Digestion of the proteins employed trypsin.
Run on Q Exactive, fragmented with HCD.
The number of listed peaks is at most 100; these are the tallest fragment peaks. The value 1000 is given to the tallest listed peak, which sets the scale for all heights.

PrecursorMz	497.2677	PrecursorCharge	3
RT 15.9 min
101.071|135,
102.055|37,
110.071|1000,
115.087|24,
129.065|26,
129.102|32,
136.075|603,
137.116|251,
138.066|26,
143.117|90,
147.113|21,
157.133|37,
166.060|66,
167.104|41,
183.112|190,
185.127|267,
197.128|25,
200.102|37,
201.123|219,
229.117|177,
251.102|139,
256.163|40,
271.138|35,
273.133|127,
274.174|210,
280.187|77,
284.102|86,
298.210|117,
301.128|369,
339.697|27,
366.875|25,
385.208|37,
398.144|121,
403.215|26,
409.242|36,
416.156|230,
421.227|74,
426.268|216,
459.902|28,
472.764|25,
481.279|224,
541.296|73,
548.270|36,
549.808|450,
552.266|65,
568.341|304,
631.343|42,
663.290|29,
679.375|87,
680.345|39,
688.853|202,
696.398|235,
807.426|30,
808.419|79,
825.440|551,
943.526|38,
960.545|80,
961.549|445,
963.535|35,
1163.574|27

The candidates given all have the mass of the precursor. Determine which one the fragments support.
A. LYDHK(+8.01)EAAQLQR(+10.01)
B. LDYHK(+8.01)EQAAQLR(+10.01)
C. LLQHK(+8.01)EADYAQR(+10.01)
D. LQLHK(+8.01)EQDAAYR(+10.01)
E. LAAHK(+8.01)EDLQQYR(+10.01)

Option B, LDYHK(+8.01)EQAAQLR(+10.01). b and y ions matched in the spectrum: 8 for A, 12 for B, 3 for C, 2 for D and 3 for E.

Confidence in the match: 99%
Marked peaks:
m/z 101.071: imm Q
m/z 102.055: imm E
m/z 110.071: imm H
m/z 136.075: imm Y
m/z 185.127: y1
m/z 200.102: internal QA
m/z 201.123: a2
m/z 229.117: b2
m/z 271.138: internal QAA
m/z 273.133: internal YH-28
m/z 274.174: internal HK(+8.01)
m/z 298.210: y2
m/z 301.128: internal YH
m/z 366.875: y9^3+
m/z 385.208: internal HK(+8.01)E-18
m/z 403.215: internal HK(+8.01)E
m/z 409.242: y3-17
m/z 416.156: internal DYH
m/z 421.227: y10^3+
m/z 426.268: y3
m/z 472.764: y8-17^2+
m/z 481.279: y8^2+
m/z 541.296: y9-17^2+
m/z 549.808: y9^2+
m/z 552.266: internal DYHK(+8.01)
m/z 568.341: y5
m/z 631.343: y10^2+
m/z 679.375: y6-17
m/z 680.345: y11-17^2+
m/z 688.853: y11^2+
m/z 696.398: y6
m/z 807.426: y7-18
m/z 808.419: y7-17
m/z 825.440: y7
m/z 961.549: y8